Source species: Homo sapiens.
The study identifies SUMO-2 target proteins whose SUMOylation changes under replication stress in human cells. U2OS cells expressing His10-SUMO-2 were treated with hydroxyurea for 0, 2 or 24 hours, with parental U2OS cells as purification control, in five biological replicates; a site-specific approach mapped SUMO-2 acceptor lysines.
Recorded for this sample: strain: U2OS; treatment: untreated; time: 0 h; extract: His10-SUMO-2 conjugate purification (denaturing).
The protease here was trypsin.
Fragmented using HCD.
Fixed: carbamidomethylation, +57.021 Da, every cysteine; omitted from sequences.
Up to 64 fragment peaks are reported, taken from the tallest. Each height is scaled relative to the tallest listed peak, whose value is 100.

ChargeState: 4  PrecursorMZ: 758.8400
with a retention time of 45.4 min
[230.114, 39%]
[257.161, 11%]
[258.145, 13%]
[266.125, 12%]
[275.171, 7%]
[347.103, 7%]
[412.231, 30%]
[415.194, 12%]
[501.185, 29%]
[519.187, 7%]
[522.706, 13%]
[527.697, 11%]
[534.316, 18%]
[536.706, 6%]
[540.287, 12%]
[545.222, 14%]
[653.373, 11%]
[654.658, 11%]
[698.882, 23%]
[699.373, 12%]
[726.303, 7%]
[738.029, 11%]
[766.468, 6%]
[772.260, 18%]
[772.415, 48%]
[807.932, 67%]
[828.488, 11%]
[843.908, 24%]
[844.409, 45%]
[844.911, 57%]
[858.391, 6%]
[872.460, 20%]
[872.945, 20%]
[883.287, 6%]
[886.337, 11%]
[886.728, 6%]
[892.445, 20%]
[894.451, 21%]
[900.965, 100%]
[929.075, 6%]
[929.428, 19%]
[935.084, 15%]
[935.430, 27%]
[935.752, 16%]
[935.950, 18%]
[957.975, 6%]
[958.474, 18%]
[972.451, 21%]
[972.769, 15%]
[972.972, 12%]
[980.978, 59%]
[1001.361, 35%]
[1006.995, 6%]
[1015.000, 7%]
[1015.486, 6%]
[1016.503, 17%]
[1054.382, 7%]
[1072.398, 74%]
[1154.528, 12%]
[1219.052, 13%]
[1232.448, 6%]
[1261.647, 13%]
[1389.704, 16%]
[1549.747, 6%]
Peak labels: y2 275.171, y3 412.231, y4 540.287, y5 653.373, y6 766.468, y11++ 698.882, y12++ 772.415, y13++ 807.932, y14++ 872.460, y15++ 900.965, y16++ 980.978, y17++ 1016.503, y21+++ 858.391, y23+++ 935.084, b2 230.114, b6 726.303, b7 886.337, b8 1001.361, b8++ 501.185, b9 1072.398, b9++ 536.706, b10 1232.448, y2-H2O 257.161, y2-NH3 258.145, y15-NH3++ 892.445, y16-NH3++ 972.451, b9-H2O 1054.382, b9-H2O++ 527.697, int(QH) 266.125, int(CDA) 347.103
Putative peptide: TQETHECDACGEAFNCRISLIQHQK, 0.99
Modified residues: only the fixed ones; Theoretical neutral mass: 3031.3335 Da; Explained intensity: 58%; Backbone bonds with an ion: 16 of 24; Species: Homo sapiens; Order not shown by the fragments: T1-Q2, E3-T4, H5-E6, N15-S19, Q24-K25